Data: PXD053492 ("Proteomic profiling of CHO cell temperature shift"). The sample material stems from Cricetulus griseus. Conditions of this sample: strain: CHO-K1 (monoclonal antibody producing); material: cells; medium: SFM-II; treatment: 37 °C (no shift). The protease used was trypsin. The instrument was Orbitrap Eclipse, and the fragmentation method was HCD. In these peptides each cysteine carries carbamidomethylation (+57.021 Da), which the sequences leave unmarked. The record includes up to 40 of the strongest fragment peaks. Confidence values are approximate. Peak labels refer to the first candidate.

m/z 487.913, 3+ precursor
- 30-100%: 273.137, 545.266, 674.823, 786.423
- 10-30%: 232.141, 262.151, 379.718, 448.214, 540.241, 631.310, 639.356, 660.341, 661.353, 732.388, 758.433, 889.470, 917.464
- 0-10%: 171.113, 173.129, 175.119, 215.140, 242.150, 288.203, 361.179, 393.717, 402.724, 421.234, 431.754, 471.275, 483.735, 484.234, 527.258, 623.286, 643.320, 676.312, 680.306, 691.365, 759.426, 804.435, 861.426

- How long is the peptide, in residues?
  13 residues.

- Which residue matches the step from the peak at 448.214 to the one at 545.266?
  The match is proline (P): gap 97.052, residue mass 97.053.

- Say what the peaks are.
  m/z 175.119: y(1)
m/z 232.141: y(2)
m/z 361.179: y(3)
m/z 448.214: y(4)
m/z 545.266: y(5)
m/z 273.137: y(5)++
m/z 676.312: y(6)
m/z 631.310: y(11)++
m/z 674.823: y(12)++
m/z 639.356: b(6)
m/z 786.423: b(7)
m/z 393.717: b(7)++
m/z 917.464: b(8)
m/z 527.258: y(5)-H2O
m/z 173.129: a(2)
m/z 758.433: a(7)
m/z 889.470: a(8)

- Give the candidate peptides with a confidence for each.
  LSNRPAFMPSEGR
Confidence: 99%
Lower-ranked matches: none close

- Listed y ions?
  y1, y2, y3, y4, y5, y6, y11 and y12.

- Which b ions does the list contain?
  b6, b7 and b8.

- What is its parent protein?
  Actinin, alpha 1 (Actn1, A0A8C2M8H1), residues 347 to 359; it is shared, with other genes numbering 7.

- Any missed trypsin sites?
  None present.